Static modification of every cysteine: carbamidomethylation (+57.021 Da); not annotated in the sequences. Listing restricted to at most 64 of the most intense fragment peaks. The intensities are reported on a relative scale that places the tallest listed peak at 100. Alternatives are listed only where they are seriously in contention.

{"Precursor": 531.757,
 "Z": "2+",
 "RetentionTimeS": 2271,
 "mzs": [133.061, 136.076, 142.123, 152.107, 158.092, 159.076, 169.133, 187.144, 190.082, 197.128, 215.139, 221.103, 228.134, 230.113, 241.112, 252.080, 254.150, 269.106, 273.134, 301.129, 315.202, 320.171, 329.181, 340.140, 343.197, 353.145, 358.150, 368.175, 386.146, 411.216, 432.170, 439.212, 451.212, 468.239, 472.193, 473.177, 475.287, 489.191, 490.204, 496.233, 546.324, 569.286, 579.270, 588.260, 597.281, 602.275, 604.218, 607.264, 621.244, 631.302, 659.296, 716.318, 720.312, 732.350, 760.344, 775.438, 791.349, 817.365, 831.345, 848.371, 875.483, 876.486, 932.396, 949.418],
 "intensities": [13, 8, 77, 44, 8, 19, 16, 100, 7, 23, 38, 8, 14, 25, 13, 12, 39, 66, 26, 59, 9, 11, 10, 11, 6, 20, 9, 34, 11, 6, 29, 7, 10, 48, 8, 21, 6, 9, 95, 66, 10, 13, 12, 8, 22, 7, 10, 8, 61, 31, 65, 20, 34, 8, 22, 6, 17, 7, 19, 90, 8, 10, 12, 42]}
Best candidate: LTGAVMHYGN
Probability: 0.99
Also possible: none
Modified residues: none
Molecular formula: C46H71N13O14S
Calculated mass: 1061.4964 Da
Explained intensity: 63%
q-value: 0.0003
Precursor neutral mass: 1061.499 Da
Peptide ends: one end was not made by the enzyme
Fragment annotation: 133.061 is y1; 136.076 is immonium Y; 159.076 is int. TG; 187.144 is a2; 190.082 is y2; 197.128 is b2-H2O; 215.139 is b2; 228.134 is int. GAV; 230.113 is int. TGA; 241.112 is int. MH-CO; 254.150 is b3-H2O; 269.106 is int. MH; 273.134 is int. HY-CO; 301.129 is int. HY; 315.202 is a4; 329.181 is int. TGAV; 343.197 is b4; 353.145 is y3; 358.150 is int. HYG; 368.175 is int. VMH; 432.170 is int. MHY; 439.212 is int. AVMH; 472.193 is y4-H2O; 473.177 is y4-NH3; 489.191 is int. MHYG; 490.204 is y4; 604.218 is y5-NH3; 621.244 is y5; 720.312 is y6; 791.349 is y7; 831.345 is y8-NH3; 848.371 is y8; 932.396 is y9-NH3; 949.418 is y9

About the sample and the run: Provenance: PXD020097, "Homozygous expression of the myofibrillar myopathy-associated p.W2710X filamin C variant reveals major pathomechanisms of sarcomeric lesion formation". Sample: Mus musculus. Digestion enzyme: trypsin. Instrument = Q Exactive.